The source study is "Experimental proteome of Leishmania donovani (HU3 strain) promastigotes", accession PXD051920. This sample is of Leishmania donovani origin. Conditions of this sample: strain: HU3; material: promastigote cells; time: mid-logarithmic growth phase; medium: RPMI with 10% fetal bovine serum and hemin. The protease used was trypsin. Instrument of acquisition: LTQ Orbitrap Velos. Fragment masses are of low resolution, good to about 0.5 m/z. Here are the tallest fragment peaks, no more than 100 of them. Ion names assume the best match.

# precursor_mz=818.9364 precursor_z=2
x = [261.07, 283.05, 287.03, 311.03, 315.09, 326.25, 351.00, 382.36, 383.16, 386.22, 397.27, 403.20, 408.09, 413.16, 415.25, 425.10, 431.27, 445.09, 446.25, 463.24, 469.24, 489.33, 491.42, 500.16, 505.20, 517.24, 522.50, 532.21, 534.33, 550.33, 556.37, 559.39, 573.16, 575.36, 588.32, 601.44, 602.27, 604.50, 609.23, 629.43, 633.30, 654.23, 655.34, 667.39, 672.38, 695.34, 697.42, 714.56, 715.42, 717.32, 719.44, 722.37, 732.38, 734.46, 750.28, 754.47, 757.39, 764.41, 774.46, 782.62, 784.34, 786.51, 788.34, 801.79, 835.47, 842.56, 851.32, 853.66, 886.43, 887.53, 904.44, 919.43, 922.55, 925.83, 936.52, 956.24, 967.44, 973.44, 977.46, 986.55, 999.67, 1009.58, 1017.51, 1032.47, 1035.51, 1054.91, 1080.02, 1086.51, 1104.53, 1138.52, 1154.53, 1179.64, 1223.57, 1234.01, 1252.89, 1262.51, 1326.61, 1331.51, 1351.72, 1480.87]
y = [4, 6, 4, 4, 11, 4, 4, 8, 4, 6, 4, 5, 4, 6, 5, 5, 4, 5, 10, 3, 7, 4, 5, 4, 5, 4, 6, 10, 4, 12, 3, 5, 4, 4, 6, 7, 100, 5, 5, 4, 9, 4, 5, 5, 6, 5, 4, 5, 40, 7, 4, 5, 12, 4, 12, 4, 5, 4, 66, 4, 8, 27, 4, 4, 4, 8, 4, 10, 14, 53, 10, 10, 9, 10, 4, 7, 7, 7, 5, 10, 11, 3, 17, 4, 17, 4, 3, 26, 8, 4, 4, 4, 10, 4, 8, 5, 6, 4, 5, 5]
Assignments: y5 (505.20); y6 (602.27); y7 (715.42); y8 (786.51); y9 (887.53); y10 (986.55); b5 (550.33); b7 (750.28); b8 (851.32); b9 (922.55); b10 (1035.51); y3-H2O (315.09); y7-H2O (697.42); b5-H2O (532.21); b6-H2O (633.30); b7-H2O (732.38); b9-H2O (904.44); b10-H2O (1017.51); a7 (722.37)
Rank 1: GYTEVTVTALPATASR (prob. 90%)
Modified residues: none | Calculated monoisotopic mass: 1635.8468 Da | Precursor error: +7.0 ppm | Intensity explained: 42% | Precursor neutral mass: 1635.858 Da | Residues the ladder does not order: G1-V5, A12-R16